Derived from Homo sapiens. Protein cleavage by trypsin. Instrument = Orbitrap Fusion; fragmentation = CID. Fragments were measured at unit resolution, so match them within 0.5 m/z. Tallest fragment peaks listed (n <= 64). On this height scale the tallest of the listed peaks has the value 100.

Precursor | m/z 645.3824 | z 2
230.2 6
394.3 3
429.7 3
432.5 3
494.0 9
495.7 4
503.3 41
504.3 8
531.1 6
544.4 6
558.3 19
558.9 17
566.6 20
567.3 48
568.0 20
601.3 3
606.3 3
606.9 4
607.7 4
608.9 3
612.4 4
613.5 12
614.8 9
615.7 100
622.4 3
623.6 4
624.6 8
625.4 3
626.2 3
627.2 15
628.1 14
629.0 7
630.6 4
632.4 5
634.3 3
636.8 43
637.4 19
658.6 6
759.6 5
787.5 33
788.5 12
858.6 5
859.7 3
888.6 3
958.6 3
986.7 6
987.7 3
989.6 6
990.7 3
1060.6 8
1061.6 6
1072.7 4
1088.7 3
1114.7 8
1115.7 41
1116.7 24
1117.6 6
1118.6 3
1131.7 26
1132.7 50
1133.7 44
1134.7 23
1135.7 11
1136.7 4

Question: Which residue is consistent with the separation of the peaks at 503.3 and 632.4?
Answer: Spacing 129.1 -> glutamate (E), residue mass 129.0.

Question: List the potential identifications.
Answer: (tmt)-AK(tmt)EAQER
Probability: 95%

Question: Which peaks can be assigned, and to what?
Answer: b5^2 (494.0); y4 (503.3); y4 isotope (504.3); b6^2 (558.3); a2 (630.6); y5 (632.4); precursor-H2O^2 (636.8); b2 (658.6); a3 (759.6); b3 (787.5); b3 isotope (788.5); b4 (858.6); b4 isotope (859.7); a5 (958.6); b5 (986.7); b5 isotope (987.7); y6 (989.6); y6 isotope (990.7); b6 (1115.7); b6 isotope (1116.7)

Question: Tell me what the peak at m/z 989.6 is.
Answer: Peak at m/z 989.6, assigned y6: the last 6 residues (KEAQER), charge 1+.

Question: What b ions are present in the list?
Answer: b2, b3, b4, b5 and b6.